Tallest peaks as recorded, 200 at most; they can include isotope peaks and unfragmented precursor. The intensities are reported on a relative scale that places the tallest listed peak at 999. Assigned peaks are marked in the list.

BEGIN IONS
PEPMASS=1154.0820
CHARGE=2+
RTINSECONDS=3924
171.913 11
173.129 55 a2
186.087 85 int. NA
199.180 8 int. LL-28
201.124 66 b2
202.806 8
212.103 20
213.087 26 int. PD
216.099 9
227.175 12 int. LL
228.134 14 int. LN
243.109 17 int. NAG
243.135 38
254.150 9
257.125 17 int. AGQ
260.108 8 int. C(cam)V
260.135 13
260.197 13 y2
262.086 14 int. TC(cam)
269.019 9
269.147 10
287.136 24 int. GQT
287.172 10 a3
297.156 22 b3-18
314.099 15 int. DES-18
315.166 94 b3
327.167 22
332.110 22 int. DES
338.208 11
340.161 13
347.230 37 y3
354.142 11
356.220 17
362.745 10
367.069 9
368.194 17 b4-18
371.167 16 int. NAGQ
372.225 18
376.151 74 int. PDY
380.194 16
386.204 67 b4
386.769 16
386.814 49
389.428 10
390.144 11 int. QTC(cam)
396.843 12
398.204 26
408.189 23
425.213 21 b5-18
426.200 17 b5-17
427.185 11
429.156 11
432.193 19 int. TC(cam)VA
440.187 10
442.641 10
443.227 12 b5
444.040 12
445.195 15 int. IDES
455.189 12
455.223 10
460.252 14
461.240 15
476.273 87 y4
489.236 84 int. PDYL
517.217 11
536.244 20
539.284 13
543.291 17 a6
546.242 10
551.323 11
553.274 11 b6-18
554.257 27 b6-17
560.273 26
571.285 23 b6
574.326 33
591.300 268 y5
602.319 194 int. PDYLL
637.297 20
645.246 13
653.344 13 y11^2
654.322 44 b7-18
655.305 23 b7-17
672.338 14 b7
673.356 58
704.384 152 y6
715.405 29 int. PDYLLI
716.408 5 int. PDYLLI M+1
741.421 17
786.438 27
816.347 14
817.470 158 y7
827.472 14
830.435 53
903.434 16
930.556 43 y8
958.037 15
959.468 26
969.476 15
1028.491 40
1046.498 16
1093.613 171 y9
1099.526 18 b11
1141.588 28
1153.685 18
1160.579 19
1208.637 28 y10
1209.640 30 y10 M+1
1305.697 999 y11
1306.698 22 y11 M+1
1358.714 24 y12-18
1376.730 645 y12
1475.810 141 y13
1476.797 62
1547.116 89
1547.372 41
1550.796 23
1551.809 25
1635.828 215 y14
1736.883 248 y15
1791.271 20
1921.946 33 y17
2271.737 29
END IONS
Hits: {"SLNAGQTC(cam)VAPDYLLIDESIK": 0.99}
Elemental formula: C100H163N25O35S
Monoisotopic mass: 2306.1464 Da
Protein match: Aldehyde dehydrogenase (ywdH, A0A0B7GU60)
Measured neutral mass: 2306.149 Da
Order not shown by the fragments: S1-L2, I20-K21

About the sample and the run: The sample: organism: Treponema phagedenis; material: cell pellet. Proteolytic enzyme: trypsin. What were the spectra measured on? Q Exactive.